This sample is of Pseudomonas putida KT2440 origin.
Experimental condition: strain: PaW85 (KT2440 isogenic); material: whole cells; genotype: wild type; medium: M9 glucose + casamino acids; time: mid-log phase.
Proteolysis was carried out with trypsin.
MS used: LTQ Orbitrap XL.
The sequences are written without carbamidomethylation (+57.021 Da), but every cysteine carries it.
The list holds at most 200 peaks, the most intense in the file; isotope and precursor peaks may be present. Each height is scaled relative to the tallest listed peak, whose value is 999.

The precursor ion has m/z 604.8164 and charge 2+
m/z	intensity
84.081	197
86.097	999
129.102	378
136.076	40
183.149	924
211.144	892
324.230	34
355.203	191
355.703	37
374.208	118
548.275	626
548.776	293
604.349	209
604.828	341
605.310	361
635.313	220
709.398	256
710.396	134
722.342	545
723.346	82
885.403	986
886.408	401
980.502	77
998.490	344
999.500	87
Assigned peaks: 86.097 Imm-L/I, 885.403 y9, 183.149 a2, 211.144 b2, 548.275 y11++, 722.342 y8, 886.408 y9 isotope, 998.490 y10, 548.776 y11++ isotope, 635.313 y7, 374.208 int(PIY), 999.500 y10 isotope, 723.346 y8 isotope, 136.076 Imm-Y, 324.230 b3
Likeliest peptide: IPIYSGGSTSAR
Conf.: 90%
PTMs: none
Calculated mass: 1207.6197 Da
Explained intensity: 75%
Protein: Outer membrane efflux protein (PP_1798, Q88LX9)
Measured neutral mass: 1207.618 Da